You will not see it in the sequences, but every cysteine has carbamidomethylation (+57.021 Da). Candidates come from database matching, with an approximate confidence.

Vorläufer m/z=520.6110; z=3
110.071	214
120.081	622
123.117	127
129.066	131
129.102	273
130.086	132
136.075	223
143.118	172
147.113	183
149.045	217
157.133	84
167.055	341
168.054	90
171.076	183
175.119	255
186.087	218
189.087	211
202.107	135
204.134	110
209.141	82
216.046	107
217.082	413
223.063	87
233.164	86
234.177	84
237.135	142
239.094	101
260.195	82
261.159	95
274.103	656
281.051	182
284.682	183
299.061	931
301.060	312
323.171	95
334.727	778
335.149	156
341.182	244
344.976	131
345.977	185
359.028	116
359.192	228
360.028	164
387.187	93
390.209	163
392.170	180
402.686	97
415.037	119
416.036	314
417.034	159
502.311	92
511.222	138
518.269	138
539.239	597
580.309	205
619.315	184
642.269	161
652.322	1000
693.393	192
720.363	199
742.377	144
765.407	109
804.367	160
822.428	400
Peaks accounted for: y1 175.119, y4 390.209, y5 518.269, y6 619.315, y7 720.363, b2 237.135, b5 580.309, b6 693.393, a2 209.141, immonium H 110.071, immonium F 120.081
Likeliest peptide: HVITELFTTQSGAR
ID confidence: secure
Modified residues: none
Chemical formula: C68H110N20O22
Theoretical neutral mass: 1558.8104 Da
Error: +0.5 ppm
Cleavages seen: 8 of 13
From protein: Integrin alpha-X (Itgax, Q9QXH4)
Location: 235-248
Organism: Mus musculus
Neutral mass: 1558.811 Da
Residues whose order the peaks leave open: H1-V2, I3-E5, S11-A13

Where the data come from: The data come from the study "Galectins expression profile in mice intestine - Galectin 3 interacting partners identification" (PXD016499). The sample was taken from Mus musculus. Sample details: strain: C57BL/6; material: jejunum enterocytes. For digestion, trypsin was used. How were the ions fragmented? By HCD.